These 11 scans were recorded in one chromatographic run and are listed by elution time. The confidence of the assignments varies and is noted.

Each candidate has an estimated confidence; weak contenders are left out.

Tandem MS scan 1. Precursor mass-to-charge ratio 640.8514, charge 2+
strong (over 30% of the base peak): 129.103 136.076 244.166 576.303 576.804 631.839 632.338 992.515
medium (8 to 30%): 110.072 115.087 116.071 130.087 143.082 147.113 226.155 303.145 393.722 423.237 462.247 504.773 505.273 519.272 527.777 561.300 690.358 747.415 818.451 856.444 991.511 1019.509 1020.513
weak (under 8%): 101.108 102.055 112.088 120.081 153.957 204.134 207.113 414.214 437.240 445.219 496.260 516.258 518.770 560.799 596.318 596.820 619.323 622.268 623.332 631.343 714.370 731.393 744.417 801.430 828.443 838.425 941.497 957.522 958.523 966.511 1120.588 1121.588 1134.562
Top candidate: AAYRAPRSYPK with an M+1 precursor
Chance of being right: 99%
Assigned peaks:
  136.076 immonium Y
  632.338 parent-17^2 isotope
  631.839 parent-17^2
  244.166 y2
  129.103 y1-18
  147.113 y1
  115.087 a2
  1020.513 b9-17 isotope
  1019.509 b9-17
  226.155 y2-18
  818.451 y7
  462.247 b4
  747.415 y6
  856.444 b8-17
  130.087 y1-17
  393.722 b7^2
  143.082 b2
  561.300 y9-17^2 isotope
  519.272 b9^2 isotope
  437.240 b8^2
  958.523 y8-17 isotope
  631.343 parent-18^2
  596.820 y10-17^2 isotope
  518.770 b9^2
  596.318 y10-17^2
  1121.588 y9-17 isotope
  957.522 y8-17
  560.799 y9-17^2
  1120.588 y9-17
  112.088 immonium R-17
  445.219 b4-17
  101.108 immonium K
  801.430 y7-17
  516.258 b5-17

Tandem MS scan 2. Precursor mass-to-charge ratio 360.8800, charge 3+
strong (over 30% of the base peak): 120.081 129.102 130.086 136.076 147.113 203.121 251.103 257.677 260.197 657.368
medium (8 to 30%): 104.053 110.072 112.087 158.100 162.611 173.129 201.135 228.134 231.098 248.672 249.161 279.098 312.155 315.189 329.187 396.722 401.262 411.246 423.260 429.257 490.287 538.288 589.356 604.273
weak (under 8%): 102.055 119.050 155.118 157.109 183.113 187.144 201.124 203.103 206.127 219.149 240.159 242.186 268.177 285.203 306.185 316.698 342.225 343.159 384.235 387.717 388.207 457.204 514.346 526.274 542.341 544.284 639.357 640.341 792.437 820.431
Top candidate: RKGSLDYLK with an M+1 precursor
Chance of being right: 99%
Assigned peaks:
  129.102 y1-18
  147.113 y1
  136.076 immonium Y
  130.086 y1-17
  657.368 b6
  260.197 y2
  251.103 internal DY-28
  279.098 internal DY
  538.288 y4
  329.187 b6^2
  401.262 a4
  423.260 y3
  429.257 b4
  411.246 b4-18
  173.129 internal SL-28
  112.087 immonium R-17
  162.611 b3-18^2
  820.431 b7
  639.357 b6-18
  242.186 y2-18
  514.346 a5
  183.113 internal SL-18
  342.225 b3
  792.437 a7
  268.177 b2-17
  640.341 b6-17
  201.124 internal SL
  206.127 b4-18^2
  285.203 b2
  542.341 b5

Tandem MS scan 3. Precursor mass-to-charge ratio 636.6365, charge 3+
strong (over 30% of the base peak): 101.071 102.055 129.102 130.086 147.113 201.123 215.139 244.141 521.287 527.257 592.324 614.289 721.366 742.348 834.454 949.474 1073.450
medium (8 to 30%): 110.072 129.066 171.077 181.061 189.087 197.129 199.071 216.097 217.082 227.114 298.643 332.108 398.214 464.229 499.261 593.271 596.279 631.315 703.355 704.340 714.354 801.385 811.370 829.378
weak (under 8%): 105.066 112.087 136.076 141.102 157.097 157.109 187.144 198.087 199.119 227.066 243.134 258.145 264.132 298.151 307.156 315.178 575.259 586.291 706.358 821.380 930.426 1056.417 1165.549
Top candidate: RSPGESQSEDIEASRMK with an M+1 precursor
Chance of being right: 99%
Assigned peaks:
  527.257 b5
  721.366 y6
  592.324 y5
  129.102 y1-18
  1073.450 b10
  215.139 internal IE-28
  102.055 immonium E
  101.071 immonium Q
  147.113 y1
  742.348 b7
  130.086 y1-17
  244.141 b2
  949.474 y8
  614.289 b6
  521.287 y4
  834.454 y7
  216.097 internal SQ
  398.214 b4
  596.279 b6-18
  217.082 internal ES
  332.108 internal SED
  811.370 b8-18
  227.114 b2-17
  829.378 b8
  199.071 internal ES-18
  298.643 b6-18^2
  703.355 y6-18
  714.354 a7
  801.385 a8
  189.087 internal ES-28
  704.340 y6-17
  499.261 a5
  1165.549 y10
  264.132 b5^2
  586.291 a6
  112.087 immonium R-17
  315.178 internal ASR
  1056.417 b10-17
  243.134 internal IE
  198.087 internal SQ-18

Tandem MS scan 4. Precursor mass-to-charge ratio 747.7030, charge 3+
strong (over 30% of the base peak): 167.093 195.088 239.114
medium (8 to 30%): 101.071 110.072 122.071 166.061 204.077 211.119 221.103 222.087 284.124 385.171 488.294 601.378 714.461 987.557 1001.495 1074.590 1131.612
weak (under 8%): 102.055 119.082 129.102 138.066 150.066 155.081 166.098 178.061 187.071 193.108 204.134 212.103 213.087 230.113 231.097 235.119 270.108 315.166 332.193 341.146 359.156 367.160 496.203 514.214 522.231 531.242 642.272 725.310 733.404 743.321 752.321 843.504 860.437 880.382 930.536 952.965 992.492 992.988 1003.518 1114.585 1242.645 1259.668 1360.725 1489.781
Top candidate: THPGETEQTQGSGSELLRQGK with an M+1 precursor
Chance of being right: 99%
Assigned peaks:
  239.114 b2
  1131.612 y11
  1001.495 y19^2
  110.072 immonium H
  284.124 internal PGE
  211.119 a2
  714.461 y6
  488.294 y4
  987.557 y9
  101.071 immonium Q
  385.171 internal PGET
  221.103 b2-18
  1074.590 y10
  601.378 y5
  642.272 internal PGETEQ
  514.214 internal PGETE
  155.081 internal PG
  992.988 y19-17^2
  930.536 y8
  843.504 y7
  880.382 b8
  230.113 internal QT
  752.321 b7
  1259.668 y12
  1360.725 y13
  129.102 y1-18
  212.103 internal QT-18
  231.097 internal ET
  341.146 internal TEQ-18
  332.193 y3
  102.055 immonium E
  1114.585 y11-17
  992.492 y19-18^2
  213.087 internal ET-18
  1242.645 y12-17
  952.965 y18^2
  522.231 b5
  359.156 internal TEQ
  235.119 internal HP
  187.071 internal GE
  204.134 y2
  315.166 y3-17

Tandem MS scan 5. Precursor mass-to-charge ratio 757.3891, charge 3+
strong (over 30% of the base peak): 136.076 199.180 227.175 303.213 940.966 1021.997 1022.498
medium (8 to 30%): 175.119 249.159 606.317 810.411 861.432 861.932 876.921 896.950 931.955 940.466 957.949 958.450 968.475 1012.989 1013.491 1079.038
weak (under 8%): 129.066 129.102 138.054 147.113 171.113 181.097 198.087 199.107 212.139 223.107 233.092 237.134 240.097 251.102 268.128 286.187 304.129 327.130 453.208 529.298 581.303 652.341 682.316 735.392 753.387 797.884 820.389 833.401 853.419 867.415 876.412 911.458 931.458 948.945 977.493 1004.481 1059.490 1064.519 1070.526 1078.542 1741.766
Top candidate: ILYSAPRSTGPGTGTGTAYDRK with an M+1 precursor
Chance of being right: 99%
Assigned peaks:
  199.180 a2
  1022.498 y20^2 isotope
  136.076 immonium Y
  227.175 b2
  940.966 y19^2 isotope
  1021.997 y20^2
  303.213 y2
  940.466 y19^2
  861.932 y17^2 isotope
  861.432 y17^2
  1013.491 y20-17^2
  1079.038 y21^2 isotope
  810.411 y7
  968.475 y9
  896.950 y18^2
  1012.989 y20-18^2
  931.955 y19-17^2
  652.341 y5
  147.113 y1
  233.092 internal YS-18
  1078.542 y21^2
  911.458 y8
  931.458 y19-18^2
  129.102 y1-18
  753.387 y6
  581.303 y4
  223.107 internal YS-28
  251.102 internal YS
  286.187 y2-17

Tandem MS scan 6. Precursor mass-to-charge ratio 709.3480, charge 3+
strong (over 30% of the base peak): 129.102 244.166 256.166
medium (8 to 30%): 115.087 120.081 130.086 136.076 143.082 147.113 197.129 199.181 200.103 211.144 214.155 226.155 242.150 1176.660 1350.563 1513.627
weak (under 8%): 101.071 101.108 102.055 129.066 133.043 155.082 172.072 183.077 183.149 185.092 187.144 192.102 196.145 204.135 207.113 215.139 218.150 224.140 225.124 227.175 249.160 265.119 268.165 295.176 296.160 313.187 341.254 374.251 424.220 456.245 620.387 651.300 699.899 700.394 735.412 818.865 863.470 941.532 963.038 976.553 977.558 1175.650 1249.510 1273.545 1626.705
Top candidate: AALIYTC(cam)TVC(cam)RTQMPDPK with an M+1 precursor
Chance of being right: 75%
Assigned peaks:
  244.166 y2
  129.102 y1-18
  256.166 b3
  147.113 y1
  136.076 immonium Y
  130.086 y1-17
  226.155 y2-18
  199.181 internal LI-28
  143.082 b2
  115.087 a2
  101.071 immonium Q
  227.175 internal LI
  101.108 immonium K
  133.043 immonium C(cam)
  456.245 y4
  265.119 internal YT

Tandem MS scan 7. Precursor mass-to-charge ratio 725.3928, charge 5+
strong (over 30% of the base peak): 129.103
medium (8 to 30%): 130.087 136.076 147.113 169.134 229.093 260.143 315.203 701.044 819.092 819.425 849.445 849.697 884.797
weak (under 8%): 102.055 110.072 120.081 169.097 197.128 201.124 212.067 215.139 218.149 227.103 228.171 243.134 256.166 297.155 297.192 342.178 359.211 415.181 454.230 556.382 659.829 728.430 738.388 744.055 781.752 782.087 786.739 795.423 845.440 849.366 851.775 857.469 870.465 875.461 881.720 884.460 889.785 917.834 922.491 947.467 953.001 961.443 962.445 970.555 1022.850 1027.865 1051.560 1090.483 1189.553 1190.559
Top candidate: VKTDRPLPENPYHSRARPEPNPVIEGDLKPAK with an M+2 precursor
Chance of being right: 85%
Assigned peaks:
  129.103 y1-18
  819.425 b21^3 isotope
  315.203 y3
  147.113 y1
  819.092 b21^3
  884.797 b23^3 isotope
  130.087 y1-17
  136.076 immonium Y
  201.124 y2-17
  556.382 y5
  857.469 y8
  110.072 immonium H
  970.555 y9
  884.460 b23^3
  728.430 y7
  415.181 internal IEGD
  218.149 y2
  297.192 y3-18
  102.055 immonium E
  228.171 b2
  454.230 internal LPEN

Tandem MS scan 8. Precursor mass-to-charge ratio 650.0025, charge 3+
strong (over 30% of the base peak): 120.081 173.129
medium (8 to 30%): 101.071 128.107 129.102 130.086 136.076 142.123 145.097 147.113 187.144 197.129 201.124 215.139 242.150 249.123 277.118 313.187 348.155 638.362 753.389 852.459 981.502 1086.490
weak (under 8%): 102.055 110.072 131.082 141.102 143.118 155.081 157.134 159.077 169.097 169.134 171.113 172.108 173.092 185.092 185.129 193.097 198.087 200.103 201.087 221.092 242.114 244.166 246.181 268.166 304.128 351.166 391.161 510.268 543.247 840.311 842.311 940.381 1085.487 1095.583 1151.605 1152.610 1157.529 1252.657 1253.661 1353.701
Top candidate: ITASGYTTGIEVDSTRFK with an M+2 precursor
Chance of being right: 99%
Assigned peaks:
  120.081 immonium F
  136.076 immonium Y
  187.144 a2
  197.129 b2-18
  129.102 y1-18
  638.362 y5
  215.139 b2
  981.502 y8
  147.113 y1
  130.086 y1-17
  753.389 y6
  852.459 y7
  268.166 b3-18
  1152.610 y10 isotope
  1151.605 y10
  1253.661 y11 isotope
  102.055 immonium E
  1252.657 y11
  1353.701 y12

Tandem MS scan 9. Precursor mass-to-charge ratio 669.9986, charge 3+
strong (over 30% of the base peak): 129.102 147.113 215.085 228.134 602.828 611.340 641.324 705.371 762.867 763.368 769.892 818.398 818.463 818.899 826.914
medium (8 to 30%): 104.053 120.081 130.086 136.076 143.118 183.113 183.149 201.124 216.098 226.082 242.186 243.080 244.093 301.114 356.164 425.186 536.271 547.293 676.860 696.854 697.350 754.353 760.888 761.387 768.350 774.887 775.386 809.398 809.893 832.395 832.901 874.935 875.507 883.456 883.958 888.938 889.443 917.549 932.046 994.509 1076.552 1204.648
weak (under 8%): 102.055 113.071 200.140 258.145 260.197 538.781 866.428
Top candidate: C(pyrocam)VLNEGMPIYRRPYEK
Chance of being right: 75%
Assigned peaks:
  826.914 y13^2
  215.085 a2
  705.371 y11^2
  769.892 y12^2
  818.899 y13-17^2 isotope
  611.340 y9^2
  818.398 y13-17^2
  228.134 internal LN
  129.102 y1-18
  147.113 y1
  602.828 y9-17^2
  244.093 internal NE
  130.086 y1-17
  761.387 y12-17^2
  301.114 internal NEG
  1204.648 y9-17
  536.271 y4
  356.164 b3
  760.888 y12-18^2
  874.935 y14-17^2
  883.958 y14^2 isotope
  104.053 immonium M
  226.082 internal NE-18
  136.076 immonium Y
  883.456 y14^2
  697.350 y11-17^2 isotope
  676.860 y10^2
  696.854 y11-17^2
  243.080 b2
  994.509 y7-17
  216.098 internal NE-28
  258.145 y2-18
  200.140 internal LN-28
  102.055 immonium E

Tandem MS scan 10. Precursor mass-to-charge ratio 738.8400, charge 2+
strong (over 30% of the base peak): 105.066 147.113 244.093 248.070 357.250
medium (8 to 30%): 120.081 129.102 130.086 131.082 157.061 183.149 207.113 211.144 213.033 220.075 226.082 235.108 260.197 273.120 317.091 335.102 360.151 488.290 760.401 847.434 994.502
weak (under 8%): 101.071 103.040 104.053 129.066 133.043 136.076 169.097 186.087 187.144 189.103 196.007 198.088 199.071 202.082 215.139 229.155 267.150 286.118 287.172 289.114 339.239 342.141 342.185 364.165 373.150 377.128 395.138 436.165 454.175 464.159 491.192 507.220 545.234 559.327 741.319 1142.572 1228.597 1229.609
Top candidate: SC(cam)SFFSSNAMPLK with an M+1 precursor
Chance of being right: 99%
Assigned peaks:
  357.250 y3
  248.070 b2
  147.113 y1
  120.081 immonium F
  183.149 internal PL-28
  317.091 b3-18
  129.102 y1-18
  211.144 internal PL
  847.434 y8
  260.197 y2
  130.086 y1-17
  994.502 y9
  335.102 b3
  220.075 a2
  360.151 internal SSNA
  207.113 internal SF-28
  488.290 y4
  235.108 internal SF
  273.120 internal SNA
  760.401 y7
  339.239 y3-18
  104.053 immonium M
  133.043 immonium C(cam)
  186.087 internal NA
  464.159 b4-18
  1229.609 y11 isotope
  377.128 internal C(cam)SF-18
  559.327 y5
  342.185 internal MPL
  1228.597 y11
  395.138 internal C(cam)SF
  202.082 internal SN
  289.114 internal SSN

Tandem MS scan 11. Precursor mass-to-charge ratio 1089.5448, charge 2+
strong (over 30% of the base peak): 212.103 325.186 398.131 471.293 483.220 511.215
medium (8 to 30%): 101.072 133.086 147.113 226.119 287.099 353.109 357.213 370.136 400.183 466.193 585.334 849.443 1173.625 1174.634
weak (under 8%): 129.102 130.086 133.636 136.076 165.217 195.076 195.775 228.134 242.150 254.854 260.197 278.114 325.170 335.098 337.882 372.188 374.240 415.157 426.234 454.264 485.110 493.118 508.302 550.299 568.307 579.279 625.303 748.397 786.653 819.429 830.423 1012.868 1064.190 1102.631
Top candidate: QN(deam)GNLLQM(ox)SPQVTYNPNLK with an M+2 precursor
Chance of being right: 80%
Competing matches: QNGN(deam)LLQM(ox)SPQVTYNPNLK with an M+2 precursor (prob. 10%)
Assigned peaks for the first candidate:
  398.131 b4-17
  511.215 b5-17
  471.293 y4
  212.103 internal NP
  325.186 internal PQV
  585.334 y5
  226.119 internal PQ
  147.113 y1
  849.443 y7
  287.099 internal N(deam)GN
  101.072 a1
  357.213 y3-17
  1174.634 y10 isotope
  1173.625 y10
  400.183 internal N(deam)GNL
  454.264 y4-17
  228.134 internal NL
  426.234 internal PQVT
  129.102 y1-18
  130.086 y1-17
  260.197 y2
  136.076 immonium Y
  748.397 y6
  374.240 y3
  415.157 b4
  568.307 y5-17
  278.114 internal YN
  242.150 internal LQ

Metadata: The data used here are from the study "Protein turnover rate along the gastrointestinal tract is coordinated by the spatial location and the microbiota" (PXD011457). Taxonomy: Mus musculus. Epithelial cells were lysed in boiling SDS buffer, digested with LysC by FASP and fractionated by SAX into pH fractions. Mucus samples were prepared by FASP with guanidinium chloride. Analysis was by nanoLC-MS/MS on a Q Exactive. Sample details: fraction: SAX fraction pH 11. Method used for fragmentation: HCD.